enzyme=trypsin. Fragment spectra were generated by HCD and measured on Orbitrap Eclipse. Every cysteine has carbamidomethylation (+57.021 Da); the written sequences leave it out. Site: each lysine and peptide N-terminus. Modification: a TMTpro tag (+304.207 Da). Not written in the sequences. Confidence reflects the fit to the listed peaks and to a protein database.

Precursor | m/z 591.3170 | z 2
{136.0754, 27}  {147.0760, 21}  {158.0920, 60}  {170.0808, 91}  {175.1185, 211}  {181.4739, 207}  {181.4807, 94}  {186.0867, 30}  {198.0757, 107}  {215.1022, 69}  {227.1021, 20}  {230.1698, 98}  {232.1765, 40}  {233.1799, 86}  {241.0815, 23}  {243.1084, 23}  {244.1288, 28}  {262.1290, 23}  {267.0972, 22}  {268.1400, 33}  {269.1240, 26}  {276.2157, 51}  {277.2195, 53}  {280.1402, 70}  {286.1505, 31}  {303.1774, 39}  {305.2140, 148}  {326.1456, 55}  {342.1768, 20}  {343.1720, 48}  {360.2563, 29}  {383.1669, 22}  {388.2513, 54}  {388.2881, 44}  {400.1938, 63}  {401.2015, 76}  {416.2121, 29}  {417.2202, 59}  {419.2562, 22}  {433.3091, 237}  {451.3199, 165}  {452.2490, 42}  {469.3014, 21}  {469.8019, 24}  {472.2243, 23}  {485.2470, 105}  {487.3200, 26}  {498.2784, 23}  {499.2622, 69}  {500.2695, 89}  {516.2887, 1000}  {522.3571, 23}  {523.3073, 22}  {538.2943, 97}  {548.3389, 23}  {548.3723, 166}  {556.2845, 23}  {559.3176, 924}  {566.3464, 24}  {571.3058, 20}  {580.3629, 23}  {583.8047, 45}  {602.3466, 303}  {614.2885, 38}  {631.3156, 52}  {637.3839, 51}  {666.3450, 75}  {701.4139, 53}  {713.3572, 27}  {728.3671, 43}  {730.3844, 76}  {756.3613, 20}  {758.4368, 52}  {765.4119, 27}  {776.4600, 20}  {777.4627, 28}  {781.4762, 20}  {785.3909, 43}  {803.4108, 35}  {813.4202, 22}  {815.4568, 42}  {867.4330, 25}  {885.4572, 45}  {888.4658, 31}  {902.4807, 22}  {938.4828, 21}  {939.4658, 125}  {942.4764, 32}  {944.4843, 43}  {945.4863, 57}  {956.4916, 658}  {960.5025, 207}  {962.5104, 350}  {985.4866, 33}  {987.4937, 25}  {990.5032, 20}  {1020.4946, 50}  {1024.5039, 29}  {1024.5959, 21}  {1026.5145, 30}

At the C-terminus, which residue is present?
Arginine, symbol R.

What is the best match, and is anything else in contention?
M(ox)VDVGGQR, probability 0.99

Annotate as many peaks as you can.
  158.0920 y1-NH3
  175.1185 y1
  243.1084 int. GGQ
  286.1505 y2-NH3
  303.1774 y2
  305.2140 whole tag
  342.1768 int. VGGQ
  343.1720 y3-NH3
  400.1938 y4-NH3
  417.2202 y4
  452.2490 b1
  487.3200 b2-CH4SO
  499.2622 y5-NH3
  516.2887 y5
  559.3176 p-CH4SO^2+
  602.3466 b3-CH4SO
  614.2885 y6-NH3
  631.3156 y6
  666.3450 b3
  701.4139 b4-CH4SO
  713.3572 y7-NH3
  730.3844 y7
  758.4368 b5-CH4SO
  765.4119 b4
  815.4568 b6-CH4SO

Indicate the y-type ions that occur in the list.
y1, y2, y4, y5, y6 and y7.

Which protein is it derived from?
Guanine nucleotide-binding protein G(z) subunit alpha (GNAZ, P19086, Homo sapiens), residues 199 to 206 (other genes whose proteins hold it: 11).

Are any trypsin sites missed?
No site was missed.